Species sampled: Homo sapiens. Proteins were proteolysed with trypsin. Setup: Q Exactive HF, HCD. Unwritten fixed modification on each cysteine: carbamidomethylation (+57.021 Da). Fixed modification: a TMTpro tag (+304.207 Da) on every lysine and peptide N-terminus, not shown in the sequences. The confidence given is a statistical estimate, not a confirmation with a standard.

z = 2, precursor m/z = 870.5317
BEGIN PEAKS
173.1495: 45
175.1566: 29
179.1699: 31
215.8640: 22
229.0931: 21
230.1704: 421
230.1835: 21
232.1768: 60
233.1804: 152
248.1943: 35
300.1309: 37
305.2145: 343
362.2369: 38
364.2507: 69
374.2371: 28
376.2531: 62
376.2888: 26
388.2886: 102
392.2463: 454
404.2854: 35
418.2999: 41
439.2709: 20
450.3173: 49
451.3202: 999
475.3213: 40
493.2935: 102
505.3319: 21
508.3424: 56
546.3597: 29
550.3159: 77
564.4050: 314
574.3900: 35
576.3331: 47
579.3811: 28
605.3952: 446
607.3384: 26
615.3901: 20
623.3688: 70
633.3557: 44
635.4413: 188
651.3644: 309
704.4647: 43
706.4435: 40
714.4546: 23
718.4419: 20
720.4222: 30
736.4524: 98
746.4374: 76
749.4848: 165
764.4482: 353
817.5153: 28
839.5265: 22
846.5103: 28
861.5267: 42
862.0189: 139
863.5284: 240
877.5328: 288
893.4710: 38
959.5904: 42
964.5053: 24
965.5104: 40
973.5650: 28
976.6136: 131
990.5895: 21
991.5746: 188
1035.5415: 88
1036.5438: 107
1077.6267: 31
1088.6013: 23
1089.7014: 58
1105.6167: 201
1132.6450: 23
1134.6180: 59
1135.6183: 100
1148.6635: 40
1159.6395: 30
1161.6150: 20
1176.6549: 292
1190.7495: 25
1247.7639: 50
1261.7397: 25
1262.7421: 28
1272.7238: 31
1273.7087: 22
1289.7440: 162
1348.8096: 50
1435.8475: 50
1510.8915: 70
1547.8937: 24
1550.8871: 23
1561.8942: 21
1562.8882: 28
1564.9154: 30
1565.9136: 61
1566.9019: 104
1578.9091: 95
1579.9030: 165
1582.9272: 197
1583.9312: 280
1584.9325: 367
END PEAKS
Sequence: STGTLLNNAIK
Certainty: very strong, 99%
Next best: none in contention
Elemental formula: C64[13C]14H136N16[15N]4O23
Calculated mass: 1739.0438 Da
Intensity explained: 58%
Backbone bonds with an ion: 10 of 10
Measured neutral mass: 1739.049 Da
Order not shown by the fragments: none
Peak assignments: 229.0931 is internal NN, 300.1309 is internal NNA, 305.2145 is whole tag, 364.2507 is a1, 392.2463 is b1, 451.3202 is y1, 493.2935 is b2, 550.3159 is b3, 564.4050 is y2, 623.3688 is a4, 633.3557 is b4-18, 635.4413 is y3, 651.3644 is b4, 736.4524 is a5, 746.4374 is b5-18, 749.4848 is y4, 764.4482 is b5, 861.5267 is precursor-18^2, 862.0189 is precursor-17^2, 863.5284 is y5, 877.5328 is b6, 959.5904 is y6-17, 973.5650 is b7-18, 976.6136 is y6, 991.5746 is b7, 1077.6267 is a8, 1088.6013 is b8-17, 1089.7014 is y7, 1105.6167 is b8, 1148.6635 is a9, 1176.6549 is b9, 1190.7495 is y8, 1247.7639 is y9, 1261.7397 is a10, 1262.7421 is a10 13C, 1272.7238 is b10-17, 1289.7440 is b10, 1348.8096 is y10